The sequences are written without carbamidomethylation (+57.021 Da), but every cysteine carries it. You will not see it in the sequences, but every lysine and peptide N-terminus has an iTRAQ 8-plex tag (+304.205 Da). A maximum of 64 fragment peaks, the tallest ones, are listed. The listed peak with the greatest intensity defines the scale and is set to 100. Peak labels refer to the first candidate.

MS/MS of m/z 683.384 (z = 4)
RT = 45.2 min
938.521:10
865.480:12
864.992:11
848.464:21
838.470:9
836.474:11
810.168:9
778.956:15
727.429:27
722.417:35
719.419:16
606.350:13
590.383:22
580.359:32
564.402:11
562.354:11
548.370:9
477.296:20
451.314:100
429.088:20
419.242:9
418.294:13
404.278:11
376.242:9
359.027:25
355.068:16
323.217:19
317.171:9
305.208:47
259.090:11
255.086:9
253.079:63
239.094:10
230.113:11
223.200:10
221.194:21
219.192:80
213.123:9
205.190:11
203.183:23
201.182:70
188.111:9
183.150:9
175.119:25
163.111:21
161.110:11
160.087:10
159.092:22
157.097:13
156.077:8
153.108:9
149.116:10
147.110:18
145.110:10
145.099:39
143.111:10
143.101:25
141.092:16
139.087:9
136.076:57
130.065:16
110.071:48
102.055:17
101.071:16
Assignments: 451.314 is y1; 136.076 is imm(Y); 722.417 is b7++; 580.359 is y2; 727.429 is y3; 590.383 is b3; 848.464 is b5; 477.296 is b2; 102.055 is imm(E); 719.419 is b4; 101.071 is imm(Q); 778.956 is b8++; 562.354 is y2-H2O; 864.992 is b10++; 836.474 is b9++; 938.521 is b11++; 419.242 is y4-H2O++; 838.470 is y4-NH3
Match: TALEEYKLN[Deamidated]GFQFEK
Certainty: very likely
Mods: deamidation on N9
Elemental formula: C105[13C]21H196N27[15N]3O36
Calculated mass: 2729.5044 Da
Share of listed intensity explained: 33%
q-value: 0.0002
Protein's organism: Penaeus vannamei
Residues the ladder does not order: T1-A2, Y6-K7

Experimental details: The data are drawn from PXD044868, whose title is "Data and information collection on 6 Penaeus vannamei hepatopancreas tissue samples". Material from Penaeus vannamei was analysed. Recorded for this sample: material: hepatopancreas; treatment: white spot syndrome virus infection; time: 12 h post infection. Enzyme: trypsin. Instrument | Q Exactive HF.